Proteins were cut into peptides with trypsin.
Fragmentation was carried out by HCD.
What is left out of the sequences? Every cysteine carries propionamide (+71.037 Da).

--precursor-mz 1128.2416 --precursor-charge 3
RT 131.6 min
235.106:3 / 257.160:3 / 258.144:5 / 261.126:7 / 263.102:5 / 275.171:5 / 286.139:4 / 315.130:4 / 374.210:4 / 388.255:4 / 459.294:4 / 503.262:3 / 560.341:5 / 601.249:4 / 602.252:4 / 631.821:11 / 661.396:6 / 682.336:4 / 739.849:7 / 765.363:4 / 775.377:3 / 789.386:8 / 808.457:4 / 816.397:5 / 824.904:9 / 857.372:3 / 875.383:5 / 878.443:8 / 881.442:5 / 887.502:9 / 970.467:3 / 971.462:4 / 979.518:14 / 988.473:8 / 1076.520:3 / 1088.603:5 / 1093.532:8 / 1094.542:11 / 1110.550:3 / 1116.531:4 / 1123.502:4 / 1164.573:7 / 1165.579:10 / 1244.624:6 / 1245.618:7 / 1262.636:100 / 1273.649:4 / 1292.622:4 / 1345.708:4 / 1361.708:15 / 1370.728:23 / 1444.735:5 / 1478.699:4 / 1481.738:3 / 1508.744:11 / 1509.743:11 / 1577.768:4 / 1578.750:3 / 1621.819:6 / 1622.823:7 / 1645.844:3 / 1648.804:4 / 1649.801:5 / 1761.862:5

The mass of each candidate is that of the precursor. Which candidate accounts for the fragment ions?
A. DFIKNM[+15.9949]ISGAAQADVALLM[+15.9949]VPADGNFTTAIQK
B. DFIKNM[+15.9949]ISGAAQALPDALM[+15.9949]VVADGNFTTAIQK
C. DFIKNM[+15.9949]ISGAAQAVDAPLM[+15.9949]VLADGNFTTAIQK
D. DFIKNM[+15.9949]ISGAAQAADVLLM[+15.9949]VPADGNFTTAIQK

It's A: DFIKNM[+15.9949]ISGAAQADVALLM[+15.9949]VPADGNFTTAIQK. A count of matched b and y ions gives 29 for A, 16 for B, 20 for C and 26 for D.

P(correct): 99%
Identified fragments:
ion	m/z
a2	235.106
y2-H2O	257.160
y2-NH3	258.144
internal M[+15.9949]I	261.126
b2	263.102
y2	275.171
internal ADV	286.139
internal QAD	315.130
internal LLM[+15.9949]	374.210
y3	388.255
y4	459.294
internal IKNM[+15.9949]	503.262
y5	560.341
internal PADGNF	602.252
y12 2+	631.821
y6	661.396
b13 2+	682.336
b14 2+	739.849
b6	765.363
b15 2+	789.386
y7	808.457
b16-NH3 2+	816.397
b16 2+	824.904
b7	878.443
b17 2+	881.442
y9	979.518
b10-NH3	1076.520
b10	1093.532
y10	1094.542
b11	1164.573
y11	1165.579
y12-H2O	1244.624
y12-NH3	1245.618
y12	1262.636
b12	1292.622
y13	1361.708
y14-CH4SO	1444.735
b14	1478.699
y14	1508.744
y14 13C	1509.743
b15	1577.768
y15	1621.819
y15 13C	1622.823
b16	1648.804
b16 13C	1649.801
b17	1761.862